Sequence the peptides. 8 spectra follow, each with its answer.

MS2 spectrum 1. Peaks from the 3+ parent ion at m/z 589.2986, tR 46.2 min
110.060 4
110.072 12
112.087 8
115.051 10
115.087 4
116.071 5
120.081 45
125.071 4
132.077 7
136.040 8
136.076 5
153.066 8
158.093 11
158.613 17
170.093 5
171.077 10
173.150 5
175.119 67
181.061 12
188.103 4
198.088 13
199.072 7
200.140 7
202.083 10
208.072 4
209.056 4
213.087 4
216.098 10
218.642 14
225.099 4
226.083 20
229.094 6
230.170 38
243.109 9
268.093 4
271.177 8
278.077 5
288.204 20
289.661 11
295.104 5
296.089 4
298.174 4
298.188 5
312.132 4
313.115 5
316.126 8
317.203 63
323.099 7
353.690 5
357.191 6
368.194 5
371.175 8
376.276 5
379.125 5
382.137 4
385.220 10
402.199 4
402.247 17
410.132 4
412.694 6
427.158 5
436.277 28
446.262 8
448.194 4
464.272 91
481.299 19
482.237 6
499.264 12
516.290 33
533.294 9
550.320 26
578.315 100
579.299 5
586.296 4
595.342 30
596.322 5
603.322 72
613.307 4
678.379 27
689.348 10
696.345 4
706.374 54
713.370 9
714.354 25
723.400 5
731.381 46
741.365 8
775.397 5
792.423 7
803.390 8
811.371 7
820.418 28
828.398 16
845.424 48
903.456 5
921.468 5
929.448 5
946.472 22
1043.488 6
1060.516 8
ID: [TMT6plex]-SFNQNTNQSNNIR (confidence 99%)
Annotation: {"R-17 immonium": 112.087, "F immonium": 120.081, "y(1)-17": 158.093, "y(1)": 175.119, "internal-NT-28": 188.103, "internal-NT-18": 198.088, "internal-SN": 202.083, "internal-NT": 216.098, "internal-NN": 229.094, "cleaved tag": 230.170, "internal-NQ": 243.109, "y(2)-17": 271.177, "y(2)": 288.204, "internal-SNN": 316.126, "b(1)": 317.203, "y(6)-18(2+)": 357.191, "y(3)-17": 385.220, "y(3)": 402.247, "a(2)": 436.277, "b(2)-18": 446.262, "b(2)": 464.272, "y(4)-17": 499.264, "y(4)": 516.290, "a(3)": 550.320, "b(3)": 578.315, "y(5)-17": 586.296, "y(5)": 603.322, "a(4)": 678.379, "b(4)-17": 689.348, "b(4)": 706.374, "y(6)-18": 713.370, "y(6)-17": 714.354, "y(6)": 731.381, "a(5)": 792.423, "b(5)-17": 803.390, "b(5)": 820.418, "y(7)-17": 828.398, "y(7)": 845.424, "b(6)-18": 903.456, "b(6)": 921.468, "y(8)-17": 929.448, "y(8)": 946.472, "y(9)-17": 1043.488, "y(9)": 1060.516}

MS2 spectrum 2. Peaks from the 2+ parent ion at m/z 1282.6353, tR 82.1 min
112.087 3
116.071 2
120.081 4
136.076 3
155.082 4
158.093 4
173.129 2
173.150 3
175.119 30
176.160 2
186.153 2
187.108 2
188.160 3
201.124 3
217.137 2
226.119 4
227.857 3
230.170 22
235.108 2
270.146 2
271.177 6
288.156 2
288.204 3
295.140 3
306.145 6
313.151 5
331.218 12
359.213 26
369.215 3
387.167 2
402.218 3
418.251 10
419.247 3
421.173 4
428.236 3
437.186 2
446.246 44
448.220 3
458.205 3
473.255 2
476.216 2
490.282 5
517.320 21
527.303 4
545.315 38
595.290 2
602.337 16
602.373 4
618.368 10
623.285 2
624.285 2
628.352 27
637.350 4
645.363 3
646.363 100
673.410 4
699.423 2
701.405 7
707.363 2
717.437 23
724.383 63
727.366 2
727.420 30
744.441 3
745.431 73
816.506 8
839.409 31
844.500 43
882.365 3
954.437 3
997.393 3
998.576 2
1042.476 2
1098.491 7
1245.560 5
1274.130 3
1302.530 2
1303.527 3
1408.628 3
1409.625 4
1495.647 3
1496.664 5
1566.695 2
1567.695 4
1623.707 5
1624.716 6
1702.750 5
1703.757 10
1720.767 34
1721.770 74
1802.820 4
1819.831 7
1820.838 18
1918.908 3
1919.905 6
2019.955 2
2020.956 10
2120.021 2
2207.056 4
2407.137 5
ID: [TMT6plex]-ESVTVVPGASYFGSDDSFAMIR (confidence 99%)
Annotation: {"R-17 immonium": 112.087, "F immonium": 120.081, "Y immonium": 136.076, "internal-PG": 155.082, "y(1)-17": 158.093, "internal-VT-28": 173.129, "y(1)": 175.119, "internal-SV": 187.108, "internal-VT": 201.124, "internal-PGA": 226.119, "cleaved tag": 230.170, "internal-SF": 235.108, "internal-SVT-18": 270.146, "y(2)-17": 271.177, "internal-SVT": 288.156, "y(2)": 288.204, "internal-SFA": 306.145, "internal-PGAS": 313.151, "a(1)": 331.218, "b(1)": 359.213, "y(3)-17": 402.218, "a(2)": 418.251, "y(3)": 419.247, "internal-DSFA": 421.173, "b(2)-18": 428.236, "internal-SFAM": 437.186, "b(2)": 446.246, "y(4)-17": 473.255, "internal-PGASY": 476.216, "y(4)": 490.282, "a(3)": 517.320, "b(3)-18": 527.303, "b(3)": 545.315, "a(4)": 618.368, "y(11)(2+)": 623.285, "b(4)-18": 628.352, "y(5)": 637.350, "b(4)": 646.363, "y(6)-17": 707.363, "a(5)": 717.437, "y(6)": 724.383, "b(5)-18": 727.420, "b(5)": 745.431, "a(6)": 816.506, "y(7)": 839.409, "b(6)": 844.500, "y(8)": 954.437, "b(8)": 998.576, "y(10)": 1098.491, "y(11)": 1245.560, "precursor-17(2+)": 1274.130, "y(12)": 1408.628, "y(12) M+1": 1409.625, "y(13)": 1495.647, "y(14)": 1566.695, "y(14) M+1": 1567.695, "y(15)": 1623.707, "y(15) M+1": 1624.716, "y(16)-18": 1702.750, "y(16)": 1720.767, "y(17)-17": 1802.820, "y(17)": 1819.831, "y(18)": 1918.908, "y(19)": 2019.955}

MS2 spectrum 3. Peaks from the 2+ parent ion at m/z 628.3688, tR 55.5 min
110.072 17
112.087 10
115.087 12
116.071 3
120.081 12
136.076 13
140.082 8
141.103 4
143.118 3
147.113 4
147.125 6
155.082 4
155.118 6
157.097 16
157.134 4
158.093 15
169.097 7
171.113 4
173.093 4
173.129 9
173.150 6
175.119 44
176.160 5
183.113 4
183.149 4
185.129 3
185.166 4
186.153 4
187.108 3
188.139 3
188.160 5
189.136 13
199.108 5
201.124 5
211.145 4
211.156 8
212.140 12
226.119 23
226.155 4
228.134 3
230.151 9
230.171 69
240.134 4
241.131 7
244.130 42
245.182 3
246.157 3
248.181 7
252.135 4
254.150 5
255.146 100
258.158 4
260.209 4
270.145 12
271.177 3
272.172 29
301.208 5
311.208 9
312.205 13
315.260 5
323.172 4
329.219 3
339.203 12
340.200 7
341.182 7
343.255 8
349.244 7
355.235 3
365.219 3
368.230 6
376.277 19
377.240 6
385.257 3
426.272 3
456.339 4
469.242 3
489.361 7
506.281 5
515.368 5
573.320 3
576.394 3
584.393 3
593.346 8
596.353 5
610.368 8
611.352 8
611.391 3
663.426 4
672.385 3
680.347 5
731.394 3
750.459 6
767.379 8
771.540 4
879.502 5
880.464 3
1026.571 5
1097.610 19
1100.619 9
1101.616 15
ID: [TMT6plex]-FESSSIK[TMT6plex] (confidence 90%)
Annotation: {"F immonium": 120.081, "cleaved tag": 230.171, "a(1)": 349.244, "y(1)": 376.277, "b(1)": 377.240, "y(2)": 489.361, "b(2)": 506.281, "y(3)": 576.394, "y(4)": 663.426, "b(4)": 680.347, "y(5)": 750.459, "b(5)": 767.379, "y(6)": 879.502, "b(6)": 880.464}

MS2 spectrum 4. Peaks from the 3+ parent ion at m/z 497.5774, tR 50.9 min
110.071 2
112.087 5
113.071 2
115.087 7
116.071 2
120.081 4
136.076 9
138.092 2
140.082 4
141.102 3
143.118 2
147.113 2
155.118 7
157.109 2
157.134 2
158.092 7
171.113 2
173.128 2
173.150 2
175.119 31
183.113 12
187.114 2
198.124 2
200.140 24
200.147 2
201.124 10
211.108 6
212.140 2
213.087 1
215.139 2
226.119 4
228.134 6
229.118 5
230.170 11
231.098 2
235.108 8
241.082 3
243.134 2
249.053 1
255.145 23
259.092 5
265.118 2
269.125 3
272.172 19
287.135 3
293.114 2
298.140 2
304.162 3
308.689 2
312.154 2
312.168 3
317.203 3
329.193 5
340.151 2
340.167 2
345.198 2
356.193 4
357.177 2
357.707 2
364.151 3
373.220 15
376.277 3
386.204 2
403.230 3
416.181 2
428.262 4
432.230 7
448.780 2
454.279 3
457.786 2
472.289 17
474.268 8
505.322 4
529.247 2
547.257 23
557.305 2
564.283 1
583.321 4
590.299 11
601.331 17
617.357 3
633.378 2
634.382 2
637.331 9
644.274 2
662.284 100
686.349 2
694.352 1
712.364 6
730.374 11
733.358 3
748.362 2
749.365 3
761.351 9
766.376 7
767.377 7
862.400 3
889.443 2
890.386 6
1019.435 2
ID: [TMT6plex]-SDDDVEEVTPR (confidence 99%)
Annotation: {"R-17 immonium": 112.087, "y(1)-18": 157.109, "y(1)-17": 158.092, "internal-VT-28": 173.128, "y(1)": 175.119, "internal-VT-18": 183.113, "y(3)(2+)": 187.114, "internal-VT": 201.124, "internal-VE-18": 211.108, "y(4)-17(2+)": 228.134, "internal-VE": 229.118, "cleaved tag": 230.170, "internal-EE-28": 231.098, "internal-EE-18": 241.082, "y(2)-17": 255.145, "internal-EE": 259.092, "y(2)": 272.172, "b(1)": 317.203, "y(3)-17": 356.193, "y(6)-17(2+)": 357.177, "y(3)": 373.220, "b(2)": 432.230, "y(4)-18": 454.279, "y(4)": 472.289, "b(3)-18": 529.247, "b(3)": 547.257, "y(5)-18": 583.321, "y(5)": 601.331, "b(4)-18": 644.274, "b(4)": 662.284, "y(6)-18": 712.364, "y(6)": 730.374, "a(5)": 733.358, "b(5)": 761.351, "b(7)": 1019.435}

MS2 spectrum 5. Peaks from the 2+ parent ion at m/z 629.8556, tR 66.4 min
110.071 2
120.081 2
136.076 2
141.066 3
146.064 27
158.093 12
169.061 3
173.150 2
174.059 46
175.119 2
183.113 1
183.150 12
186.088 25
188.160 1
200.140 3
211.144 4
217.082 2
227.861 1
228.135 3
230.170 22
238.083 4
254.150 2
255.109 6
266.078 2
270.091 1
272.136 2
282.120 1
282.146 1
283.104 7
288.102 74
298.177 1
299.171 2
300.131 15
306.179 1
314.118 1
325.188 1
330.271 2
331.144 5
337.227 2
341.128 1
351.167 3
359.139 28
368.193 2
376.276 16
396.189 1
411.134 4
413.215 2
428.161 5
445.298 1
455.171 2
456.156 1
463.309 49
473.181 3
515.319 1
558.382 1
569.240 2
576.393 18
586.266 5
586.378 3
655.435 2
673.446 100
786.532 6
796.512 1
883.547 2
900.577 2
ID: [Acetyl]-MNANLPISK[TMT6plex] (confidence 99%)
Annotation: {"a(1)": 146.064, "internal-NA-28": 158.093, "b(1)": 174.059, "internal-LP-28": 183.150, "internal-NA": 186.088, "internal-NL-28": 200.140, "internal-LP": 211.144, "internal-NL": 228.135, "cleaved tag": 230.170, "b(2)-18": 270.091, "b(2)": 288.102, "internal-PIS": 298.177, "internal-ANL": 299.171, "internal-NAN": 300.131, "internal-NLP": 325.188, "a(3)": 331.144, "y(4)(2+)": 337.227, "b(3)-18": 341.128, "b(3)": 359.139, "y(1)": 376.276, "internal-NANL": 413.215, "y(2)-18": 445.298, "b(4)-18": 455.171, "b(4)-17": 456.156, "y(2)": 463.309, "b(4)": 473.181, "y(3)-18": 558.382, "b(5)-17": 569.240, "y(3)": 576.393, "b(5)": 586.266, "y(4)-18": 655.435, "y(4)": 673.446, "y(5)": 786.532, "y(6)-17": 883.547, "y(6)": 900.577}

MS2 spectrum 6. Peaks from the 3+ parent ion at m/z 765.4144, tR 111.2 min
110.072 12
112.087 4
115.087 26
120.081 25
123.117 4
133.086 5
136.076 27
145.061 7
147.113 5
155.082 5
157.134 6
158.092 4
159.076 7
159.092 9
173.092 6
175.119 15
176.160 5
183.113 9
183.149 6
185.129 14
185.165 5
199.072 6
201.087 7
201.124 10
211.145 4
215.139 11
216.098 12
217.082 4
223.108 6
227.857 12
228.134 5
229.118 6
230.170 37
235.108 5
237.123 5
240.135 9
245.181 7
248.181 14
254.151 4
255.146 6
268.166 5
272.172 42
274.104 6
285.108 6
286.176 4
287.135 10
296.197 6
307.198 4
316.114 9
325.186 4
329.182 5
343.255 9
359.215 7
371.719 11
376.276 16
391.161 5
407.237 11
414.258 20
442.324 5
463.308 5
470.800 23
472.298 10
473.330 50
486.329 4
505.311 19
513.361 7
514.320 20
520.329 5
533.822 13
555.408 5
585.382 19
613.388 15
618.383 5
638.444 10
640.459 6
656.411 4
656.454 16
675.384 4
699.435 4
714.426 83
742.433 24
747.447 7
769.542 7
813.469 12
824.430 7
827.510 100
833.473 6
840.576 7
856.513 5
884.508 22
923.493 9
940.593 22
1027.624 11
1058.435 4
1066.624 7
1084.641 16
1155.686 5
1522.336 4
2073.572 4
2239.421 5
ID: [TMT6plex]-AGGVVEAAISYTGDVSDPK[TMT6plex] (confidence 99%)
Annotation: {"Y immonium": 136.076, "cleaved tag": 230.170, "y(1)": 376.276, "y(2)": 473.330, "a(4)": 486.329, "b(4)": 514.320, "b(5)": 613.388, "y(4)": 675.384, "b(6)": 742.433, "b(7)": 813.469, "a(8)": 856.513, "b(8)": 884.508, "b(10)-18": 1066.624}

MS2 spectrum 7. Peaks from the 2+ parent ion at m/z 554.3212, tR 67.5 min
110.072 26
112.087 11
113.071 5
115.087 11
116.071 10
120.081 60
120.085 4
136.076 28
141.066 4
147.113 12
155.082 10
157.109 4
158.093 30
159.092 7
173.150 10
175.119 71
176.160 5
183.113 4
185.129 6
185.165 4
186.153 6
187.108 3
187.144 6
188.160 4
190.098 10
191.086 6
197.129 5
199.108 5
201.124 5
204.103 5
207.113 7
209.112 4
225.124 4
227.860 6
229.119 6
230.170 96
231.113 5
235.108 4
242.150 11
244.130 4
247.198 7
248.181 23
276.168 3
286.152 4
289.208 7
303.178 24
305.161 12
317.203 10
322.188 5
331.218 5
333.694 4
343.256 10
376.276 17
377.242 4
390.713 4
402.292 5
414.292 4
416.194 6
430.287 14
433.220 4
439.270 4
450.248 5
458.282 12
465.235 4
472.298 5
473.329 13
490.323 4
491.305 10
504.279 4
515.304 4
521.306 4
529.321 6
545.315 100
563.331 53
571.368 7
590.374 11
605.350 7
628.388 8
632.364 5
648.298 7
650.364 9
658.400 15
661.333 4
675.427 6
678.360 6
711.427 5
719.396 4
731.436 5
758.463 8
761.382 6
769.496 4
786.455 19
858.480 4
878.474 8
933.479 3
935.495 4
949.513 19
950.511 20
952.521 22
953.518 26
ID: [TMT6plex]-SLDLQFR (confidence 99%)
Annotation: {"R-17 immonium": 112.087, "F immonium": 120.081, "y(1)-18": 157.109, "y(1)-17": 158.093, "y(1)": 175.119, "cleaved tag": 230.170, "a(1)": 289.208, "y(2)-17": 305.161, "b(1)": 317.203, "y(2)": 322.188, "a(2)": 402.292, "b(2)": 430.287, "y(3)-17": 433.220, "y(3)": 450.248, "b(3)": 545.315, "y(4)": 563.331, "b(4)": 658.400, "y(5)-17": 661.333, "y(5)": 678.360, "a(5)": 758.463, "b(5)": 786.455}

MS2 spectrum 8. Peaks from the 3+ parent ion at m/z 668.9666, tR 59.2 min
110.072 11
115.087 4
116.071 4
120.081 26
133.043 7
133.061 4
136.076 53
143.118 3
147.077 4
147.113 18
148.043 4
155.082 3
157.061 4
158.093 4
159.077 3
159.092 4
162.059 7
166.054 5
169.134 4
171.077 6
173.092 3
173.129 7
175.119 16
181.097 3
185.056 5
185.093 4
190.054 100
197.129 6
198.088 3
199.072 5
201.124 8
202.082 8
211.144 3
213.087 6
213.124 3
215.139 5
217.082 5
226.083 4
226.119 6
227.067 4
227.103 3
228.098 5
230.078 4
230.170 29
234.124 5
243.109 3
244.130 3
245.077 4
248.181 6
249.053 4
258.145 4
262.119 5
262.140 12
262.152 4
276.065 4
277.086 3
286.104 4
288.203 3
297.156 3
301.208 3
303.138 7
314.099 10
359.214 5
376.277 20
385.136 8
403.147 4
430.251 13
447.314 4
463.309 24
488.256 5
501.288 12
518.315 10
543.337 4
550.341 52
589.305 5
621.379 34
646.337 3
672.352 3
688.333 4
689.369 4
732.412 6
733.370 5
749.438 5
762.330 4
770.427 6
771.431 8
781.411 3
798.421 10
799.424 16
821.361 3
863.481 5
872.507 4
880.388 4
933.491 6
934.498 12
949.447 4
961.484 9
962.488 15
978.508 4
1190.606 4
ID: [Acetyl]-M[Oxidation]ISNFDC[Carbamidomethyl]TDNQASSK[TMT6plex] (confidence 99%)
Annotation: {"F immonium": 120.081, "C(cam) immonium": 133.043, "a(1)": 162.059, "b(1)": 190.054, "cleaved tag": 230.170, "b(2)": 303.138, "y(1)": 376.277, "y(2)": 463.309, "y(3)": 550.341, "y(4)": 621.379, "y(5)-17": 732.412, "y(5)": 749.438, "y(6)": 863.481, "y(7)-17": 961.484, "y(7)": 978.508}

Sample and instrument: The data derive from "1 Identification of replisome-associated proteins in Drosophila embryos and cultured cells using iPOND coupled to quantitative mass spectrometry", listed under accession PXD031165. The sample under study is from Drosophila melanogaster. Recorded for this sample: extract: iPOND streptavidin pull-down of EdU-labelled nascent chromatin; multiplexed conditions: EdU pulse and thymidine chase replicates. Protease for the digest: trypsin. The spectra were recorded with HCD fragmentation.